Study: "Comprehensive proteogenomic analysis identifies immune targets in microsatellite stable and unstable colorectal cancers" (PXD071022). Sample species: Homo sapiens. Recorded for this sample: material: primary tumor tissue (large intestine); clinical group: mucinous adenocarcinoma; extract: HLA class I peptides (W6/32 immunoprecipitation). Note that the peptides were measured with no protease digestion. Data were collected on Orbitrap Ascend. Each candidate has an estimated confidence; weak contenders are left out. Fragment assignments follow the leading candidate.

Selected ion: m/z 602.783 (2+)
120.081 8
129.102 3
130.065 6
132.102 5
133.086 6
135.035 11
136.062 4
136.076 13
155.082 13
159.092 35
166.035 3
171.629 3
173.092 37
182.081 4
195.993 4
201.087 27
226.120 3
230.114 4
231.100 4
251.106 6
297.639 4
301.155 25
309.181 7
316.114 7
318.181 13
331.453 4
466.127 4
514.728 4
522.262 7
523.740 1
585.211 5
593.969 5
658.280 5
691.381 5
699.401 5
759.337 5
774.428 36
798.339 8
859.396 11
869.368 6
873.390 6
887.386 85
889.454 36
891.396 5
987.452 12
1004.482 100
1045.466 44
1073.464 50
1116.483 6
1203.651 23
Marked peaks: 132.102 is y1, 318.181 is y2, 774.428 is y6, 889.454 is y7, 1004.482 is y8, 201.087 is b2, 316.114 is b3, 658.280 is b6, 887.386 is b8, 1073.464 is b9, 987.452 is y8-NH3, 869.368 is b8-H2O, 173.092 is a2, 859.396 is a8, 1045.466 is a9, 230.114 is int(TQ), 159.092 is immonium W
Rank 1: AEDDARTQWI
Posterior probability: 99%
Calculated mass: 1203.5520 Da
Explained intensity: 70%
Bonds covered: 6 of 9
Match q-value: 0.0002
Measured neutral mass: 1203.551 Da